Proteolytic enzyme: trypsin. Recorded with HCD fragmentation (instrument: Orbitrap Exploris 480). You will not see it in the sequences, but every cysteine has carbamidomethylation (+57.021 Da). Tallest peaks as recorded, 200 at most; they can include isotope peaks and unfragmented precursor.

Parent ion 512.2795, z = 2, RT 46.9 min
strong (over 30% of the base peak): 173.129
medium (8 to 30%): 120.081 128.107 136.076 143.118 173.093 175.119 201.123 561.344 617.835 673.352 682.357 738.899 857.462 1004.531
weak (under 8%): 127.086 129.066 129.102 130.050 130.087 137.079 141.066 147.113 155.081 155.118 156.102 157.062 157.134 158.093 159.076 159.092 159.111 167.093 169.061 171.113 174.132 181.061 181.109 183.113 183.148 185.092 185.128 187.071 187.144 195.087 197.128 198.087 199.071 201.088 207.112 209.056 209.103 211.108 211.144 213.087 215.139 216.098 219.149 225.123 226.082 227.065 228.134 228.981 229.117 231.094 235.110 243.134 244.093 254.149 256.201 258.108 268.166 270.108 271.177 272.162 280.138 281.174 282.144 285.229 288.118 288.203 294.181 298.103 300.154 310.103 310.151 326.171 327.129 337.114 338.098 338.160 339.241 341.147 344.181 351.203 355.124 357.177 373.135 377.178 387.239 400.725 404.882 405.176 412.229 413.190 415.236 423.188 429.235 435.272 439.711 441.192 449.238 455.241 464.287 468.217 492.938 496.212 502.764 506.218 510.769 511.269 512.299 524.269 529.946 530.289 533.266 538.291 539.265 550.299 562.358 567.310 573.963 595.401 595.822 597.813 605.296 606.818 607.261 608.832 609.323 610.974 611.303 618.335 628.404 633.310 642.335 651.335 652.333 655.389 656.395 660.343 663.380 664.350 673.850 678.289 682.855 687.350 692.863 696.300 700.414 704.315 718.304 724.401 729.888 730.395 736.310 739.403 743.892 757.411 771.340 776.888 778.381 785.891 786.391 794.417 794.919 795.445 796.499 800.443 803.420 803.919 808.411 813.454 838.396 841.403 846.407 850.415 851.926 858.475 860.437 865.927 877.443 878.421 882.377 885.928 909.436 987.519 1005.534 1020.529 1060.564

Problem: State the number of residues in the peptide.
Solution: 9 residues.

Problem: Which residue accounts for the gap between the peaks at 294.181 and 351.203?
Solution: Observed 57.022, residue mass 57.021, matched to glycine (G).

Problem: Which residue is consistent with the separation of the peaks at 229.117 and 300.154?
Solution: The residue matching the gap of 71.037 is alanine (A), residue mass 71.037.

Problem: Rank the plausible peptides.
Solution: EVAYPLGFK - 99%

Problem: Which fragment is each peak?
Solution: 120.081 imm(F), 129.102 y(1)-H2O, 130.087 y(1)-NH3, 136.076 imm(Y), 137.079 imm(Y) iso1, 147.113 y(1), 201.123 a(2), 211.108 b(2)-H2O, 229.117 b(2), 272.162 a(3), 281.174 y(5)++, 282.144 b(3)-H2O, 294.181 y(2), 300.154 b(3), 351.203 y(3), 464.287 y(4), 561.344 y(5), 673.352 b(6), 724.401 y(6), 795.445 y(7), 877.443 b(8)